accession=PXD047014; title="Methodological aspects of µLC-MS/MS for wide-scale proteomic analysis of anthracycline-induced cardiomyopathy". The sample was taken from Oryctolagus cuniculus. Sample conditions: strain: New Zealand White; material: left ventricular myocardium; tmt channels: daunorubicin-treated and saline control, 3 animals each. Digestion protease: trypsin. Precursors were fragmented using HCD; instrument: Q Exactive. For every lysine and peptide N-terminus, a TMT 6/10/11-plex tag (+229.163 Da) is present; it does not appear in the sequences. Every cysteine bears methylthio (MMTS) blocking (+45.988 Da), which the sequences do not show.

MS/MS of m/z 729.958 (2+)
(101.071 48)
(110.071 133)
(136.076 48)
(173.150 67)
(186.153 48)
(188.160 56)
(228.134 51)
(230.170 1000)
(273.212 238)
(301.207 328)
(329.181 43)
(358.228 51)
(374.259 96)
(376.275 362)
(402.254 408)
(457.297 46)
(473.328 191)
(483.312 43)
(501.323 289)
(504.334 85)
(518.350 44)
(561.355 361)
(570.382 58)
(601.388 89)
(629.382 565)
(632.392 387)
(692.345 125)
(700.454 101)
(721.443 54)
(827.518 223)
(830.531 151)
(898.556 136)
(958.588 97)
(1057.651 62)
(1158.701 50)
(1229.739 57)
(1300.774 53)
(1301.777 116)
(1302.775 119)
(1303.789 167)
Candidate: ATVQVVAGQK
Est. probability: 0.99
Mods: only the fixed ones
Molecular formula: C59[13C]8H117N15[15N]2O18
Calculated monoisotopic mass: 1457.8972 Da
Share of listed intensity explained: 81%
Bonds covered: 8 of 9
Observed mass: 1457.901 Da
Order taken from the database: none
Ions assigned:
intact tag: 230.170
b4: 629.382
b2: 402.254
y4: 632.392
y1: 376.275
y3: 561.355
b1: 301.207
b3: 501.323
a1: 273.212
b6: 827.518
a3: 473.328
y6: 830.531
b7: 898.556
y7: 958.588
a2: 374.259
a4: 601.388
y2: 504.334
y8: 1057.651
precursor-NH3^2: 721.443
internal VQ: 228.134
y9: 1158.701
immonium Q: 101.071
b3-H2O: 483.312
internal TVQ: 329.181